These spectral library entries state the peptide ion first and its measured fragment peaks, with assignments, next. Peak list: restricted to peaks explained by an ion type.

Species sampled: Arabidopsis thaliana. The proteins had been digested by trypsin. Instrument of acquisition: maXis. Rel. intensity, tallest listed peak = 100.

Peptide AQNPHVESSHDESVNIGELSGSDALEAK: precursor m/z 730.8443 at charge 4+
> 218.148:11 y2
> 300.155:9 int. IGE
> 314.147:9 b3
> 329.183:6 y3-H2O
> 414.201:8 int. NIGE
> 460.273:9 y4
> 531.315:14 y5
> 646.338:9 y6
> 647.327:14 b6
> 733.370:32 y7
> 776.370:6 b7
> 790.394:64 y8
> 816.352:46 b15 2+
> 859.403:13 y9-H2O
> 872.900:8 b16 2+
> 877.424:100 y9
> 901.413:7 b17 2+
> 965.927:32 b18 2+
> 972.499:6 y10-H2O
> 990.509:9 y10
Est. probability: 0.99